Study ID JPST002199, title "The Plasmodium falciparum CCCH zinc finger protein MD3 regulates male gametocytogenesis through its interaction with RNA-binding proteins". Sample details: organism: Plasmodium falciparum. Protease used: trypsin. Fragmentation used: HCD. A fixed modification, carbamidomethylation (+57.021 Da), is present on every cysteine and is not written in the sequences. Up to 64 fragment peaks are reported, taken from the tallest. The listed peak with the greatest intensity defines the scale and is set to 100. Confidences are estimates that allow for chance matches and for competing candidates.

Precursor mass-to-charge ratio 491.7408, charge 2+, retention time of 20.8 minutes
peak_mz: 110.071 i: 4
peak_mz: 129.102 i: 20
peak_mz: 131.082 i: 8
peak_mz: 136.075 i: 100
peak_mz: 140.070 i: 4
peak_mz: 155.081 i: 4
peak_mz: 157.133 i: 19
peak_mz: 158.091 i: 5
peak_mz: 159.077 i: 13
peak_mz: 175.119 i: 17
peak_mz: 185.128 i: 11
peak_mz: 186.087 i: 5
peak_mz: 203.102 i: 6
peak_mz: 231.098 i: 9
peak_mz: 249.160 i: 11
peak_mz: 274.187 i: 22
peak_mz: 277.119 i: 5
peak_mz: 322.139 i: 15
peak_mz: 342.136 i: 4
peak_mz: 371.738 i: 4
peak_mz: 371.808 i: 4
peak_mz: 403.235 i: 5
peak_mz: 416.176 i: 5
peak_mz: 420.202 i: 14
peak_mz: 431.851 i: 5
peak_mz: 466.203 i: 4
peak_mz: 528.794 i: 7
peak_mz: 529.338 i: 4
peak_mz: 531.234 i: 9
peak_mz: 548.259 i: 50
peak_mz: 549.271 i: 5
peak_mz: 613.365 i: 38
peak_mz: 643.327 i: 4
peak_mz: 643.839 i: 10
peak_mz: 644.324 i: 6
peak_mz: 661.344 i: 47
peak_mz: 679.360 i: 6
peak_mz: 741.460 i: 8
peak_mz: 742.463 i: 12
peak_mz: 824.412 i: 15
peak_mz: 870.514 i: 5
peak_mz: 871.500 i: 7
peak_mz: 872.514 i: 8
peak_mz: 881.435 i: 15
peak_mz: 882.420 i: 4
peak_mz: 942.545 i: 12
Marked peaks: 175.119 -> y1 +R | 420.202 -> y3 +NM | 548.259 -> y4 +Q | 661.344 -> y5 +I | 824.412 -> y6 +Y | 881.435 -> y7 +G | 159.077 -> b2 +TG | 322.139 -> b3 +Y | 158.091 -> y1-NH3 | 531.234 -> y4-NH3 | 644.324 -> y5-NH3 | 131.082 -> a2 | 136.075 -> Imm-Y
Sequences that fit: {"TGYIQNMR": "high"}
Precursor error: -3.2 ppm
Explained intensity: 53%
Bonds covered: 6 of 7
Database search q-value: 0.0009